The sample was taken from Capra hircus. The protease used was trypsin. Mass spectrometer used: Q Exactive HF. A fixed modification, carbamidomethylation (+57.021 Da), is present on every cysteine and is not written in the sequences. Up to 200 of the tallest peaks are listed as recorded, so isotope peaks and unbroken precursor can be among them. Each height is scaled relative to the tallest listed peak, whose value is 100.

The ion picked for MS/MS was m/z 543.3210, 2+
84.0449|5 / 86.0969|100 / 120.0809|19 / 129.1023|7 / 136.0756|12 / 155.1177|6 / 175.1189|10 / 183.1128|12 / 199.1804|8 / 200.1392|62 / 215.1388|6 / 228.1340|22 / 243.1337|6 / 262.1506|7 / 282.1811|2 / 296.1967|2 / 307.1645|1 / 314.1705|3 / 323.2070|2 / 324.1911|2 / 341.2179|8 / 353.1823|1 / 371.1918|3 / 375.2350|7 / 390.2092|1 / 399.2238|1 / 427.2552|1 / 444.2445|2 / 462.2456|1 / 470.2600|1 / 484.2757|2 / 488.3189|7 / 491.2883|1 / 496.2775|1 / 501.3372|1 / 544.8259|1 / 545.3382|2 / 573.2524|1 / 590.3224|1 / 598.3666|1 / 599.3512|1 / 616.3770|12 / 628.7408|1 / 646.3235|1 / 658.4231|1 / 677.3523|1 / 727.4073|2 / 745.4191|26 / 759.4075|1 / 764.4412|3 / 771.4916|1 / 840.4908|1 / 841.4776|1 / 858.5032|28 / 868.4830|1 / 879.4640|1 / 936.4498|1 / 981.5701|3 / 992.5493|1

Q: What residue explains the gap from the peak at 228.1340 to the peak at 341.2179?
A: The gap equals 113.0839 and corresponds to leucine or isoleucine (L/I), which has a residue mass of 113.0841.

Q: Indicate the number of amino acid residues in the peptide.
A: A total of 9 residues.

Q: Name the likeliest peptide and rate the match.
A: NLLEQLISR - almost certain, 99%

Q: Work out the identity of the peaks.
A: 84.0449 -> imm. E-H2O; 86.0969 -> imm. L/I; 175.1189 -> y1+; 200.1392 -> a2+; 215.1388 -> int(LE-CO); 228.1340 -> b2+; 243.1337 -> int(LE); 262.1506 -> y2+; 323.2070 -> b3-H2O+; 324.1911 -> b3-NH3+; 341.2179 -> b3+; 353.1823 -> int(LEQ-H2O); 371.1918 -> int(LEQ); 375.2350 -> y3+; 470.2600 -> b4+; 484.2757 -> int(LLEQ); 488.3189 -> y4+; 598.3666 -> y5-H2O+; 599.3512 -> y5-NH3+; 616.3770 -> y5+; 727.4073 -> y6-H2O+; 745.4191 -> y6+; 840.4908 -> y7-H2O+; 841.4776 -> y7-NH3+; 858.5032 -> y7+

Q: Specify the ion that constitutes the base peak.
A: m/z 86.0969 is imm. L/I: the immonium ion of leucine or isoleucine.